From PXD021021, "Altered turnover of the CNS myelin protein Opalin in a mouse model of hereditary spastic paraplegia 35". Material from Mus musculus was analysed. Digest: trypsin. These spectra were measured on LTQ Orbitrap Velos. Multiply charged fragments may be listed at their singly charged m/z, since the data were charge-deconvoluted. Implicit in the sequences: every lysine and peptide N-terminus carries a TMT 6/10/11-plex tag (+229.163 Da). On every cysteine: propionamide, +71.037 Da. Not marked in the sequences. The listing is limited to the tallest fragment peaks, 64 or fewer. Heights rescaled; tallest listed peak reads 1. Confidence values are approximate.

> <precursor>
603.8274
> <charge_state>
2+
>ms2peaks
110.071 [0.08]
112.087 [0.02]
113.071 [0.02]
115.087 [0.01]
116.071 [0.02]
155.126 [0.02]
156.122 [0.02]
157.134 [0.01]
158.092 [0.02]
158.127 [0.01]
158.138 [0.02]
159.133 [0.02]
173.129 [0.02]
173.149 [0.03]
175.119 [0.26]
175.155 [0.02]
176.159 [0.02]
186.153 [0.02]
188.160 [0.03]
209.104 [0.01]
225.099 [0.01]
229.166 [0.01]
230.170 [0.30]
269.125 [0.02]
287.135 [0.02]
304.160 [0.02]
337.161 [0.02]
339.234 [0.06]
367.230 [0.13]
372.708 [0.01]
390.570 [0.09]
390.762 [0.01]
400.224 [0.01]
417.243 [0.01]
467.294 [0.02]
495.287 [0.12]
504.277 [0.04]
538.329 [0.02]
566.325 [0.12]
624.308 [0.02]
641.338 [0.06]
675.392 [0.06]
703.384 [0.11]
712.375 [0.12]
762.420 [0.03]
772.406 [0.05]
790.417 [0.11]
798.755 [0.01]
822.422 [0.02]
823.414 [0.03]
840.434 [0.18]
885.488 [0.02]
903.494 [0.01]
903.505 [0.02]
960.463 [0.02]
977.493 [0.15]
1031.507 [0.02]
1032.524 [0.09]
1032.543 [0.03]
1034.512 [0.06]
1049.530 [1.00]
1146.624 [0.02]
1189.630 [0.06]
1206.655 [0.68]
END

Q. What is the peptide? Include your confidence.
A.
* HQAHSLER (strong)

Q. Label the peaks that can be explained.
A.
110.07,imm. H
112.09,imm. R-17
158.09,y1-17
175.12,y1
230.17,intact tag
287.14,y2-17
304.16,y2
337.16,QAH internal
339.23,a1
367.23,b1
417.24,y3
467.29,a2
495.29,b2
504.28,y4
538.33,a3
566.33,b3
624.31,y5-17
641.34,y5
675.39,a4
703.38,b4
712.38,y6
762.42,a5
772.41,b5-18
790.42,b5
822.42,y7-18
823.41,y7-17
840.43,y7
885.49,b6-18
903.49,b6
1032.54,b7
1206.66,prec

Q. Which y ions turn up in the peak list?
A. y1, y2, y3, y4, y5, y6 and y7.

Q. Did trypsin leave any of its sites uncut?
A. No missed sites.

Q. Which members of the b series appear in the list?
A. b1, b2, b3, b4, b5, b6 and b7.